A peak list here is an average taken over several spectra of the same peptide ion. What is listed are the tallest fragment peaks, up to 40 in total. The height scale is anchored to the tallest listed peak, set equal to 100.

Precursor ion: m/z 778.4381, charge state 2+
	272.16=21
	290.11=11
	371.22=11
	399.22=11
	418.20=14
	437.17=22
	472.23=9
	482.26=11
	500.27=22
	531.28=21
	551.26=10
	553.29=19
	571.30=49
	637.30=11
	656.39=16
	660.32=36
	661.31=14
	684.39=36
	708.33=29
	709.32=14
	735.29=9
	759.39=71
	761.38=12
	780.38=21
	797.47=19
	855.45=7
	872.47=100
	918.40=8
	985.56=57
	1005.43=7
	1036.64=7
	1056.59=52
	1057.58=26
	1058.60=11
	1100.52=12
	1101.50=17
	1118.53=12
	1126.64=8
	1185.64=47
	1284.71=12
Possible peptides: {"TGLVEAIIVEIQDR": "99%"}
Modified residues: none
Formula: C68H118N18O23
Calculated mass: 1554.8617 Da
Peaks accounted for:
872.47,y7
759.39,y6
985.56,y8
1056.59,y9
571.30,b6
1185.64,y10
684.39,b7
660.32,y5
1057.58,y9 isotope
500.27,b5
272.16,b3
531.28,y4
553.29,b6-18
797.47,b8
656.39,a7
418.20,y3
661.31,y5 isotope
1284.71,y11
399.22,internal GLVE
371.22,b4
1058.60,y9 2nd isotope
482.26,b5-18
855.45,y7-17

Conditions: Species of origin: Zea mays. The experiment used CID for fragmentation.